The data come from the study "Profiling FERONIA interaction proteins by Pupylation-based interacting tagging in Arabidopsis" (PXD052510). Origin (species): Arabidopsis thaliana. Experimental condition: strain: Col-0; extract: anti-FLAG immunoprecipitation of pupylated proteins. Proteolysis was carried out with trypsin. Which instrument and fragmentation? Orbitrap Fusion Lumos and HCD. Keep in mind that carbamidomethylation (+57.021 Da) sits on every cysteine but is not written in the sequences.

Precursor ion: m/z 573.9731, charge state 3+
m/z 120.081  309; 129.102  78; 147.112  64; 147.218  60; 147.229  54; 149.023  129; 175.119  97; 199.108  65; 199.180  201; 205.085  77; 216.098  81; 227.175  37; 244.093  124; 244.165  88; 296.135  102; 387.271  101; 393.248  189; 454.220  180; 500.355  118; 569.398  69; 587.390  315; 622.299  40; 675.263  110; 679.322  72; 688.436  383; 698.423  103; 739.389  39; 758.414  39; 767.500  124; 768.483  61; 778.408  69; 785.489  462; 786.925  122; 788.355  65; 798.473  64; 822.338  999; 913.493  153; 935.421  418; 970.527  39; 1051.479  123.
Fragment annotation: 175.119 y1 +R, 387.271 y3 +LV, 500.355 y4 +L, 587.390 y5 +S, 688.436 y6 +T, 785.489 y7 +P, 393.248 y7++, 758.414 y14++, 786.925 y15++ +G, 822.338 b8, 935.421 b9 +L, 778.408 y15-NH3++, 199.108 int(PT), 199.180 int(LL-CO), 227.175 int(LL), 120.081 imm. F
Proposed peptide: FGGSRDSDLPTSLLVR
Match confidence: firm, 99%
Formula: C74H122N22O25
Monoisotopic mass: 1718.8951 Da
Matched intensity: 65%
Cleavages seen: 9 of 15
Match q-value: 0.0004
Neutral mass: 1718.897 Da
Residues the ladder does not order: G3-D8, L14-V15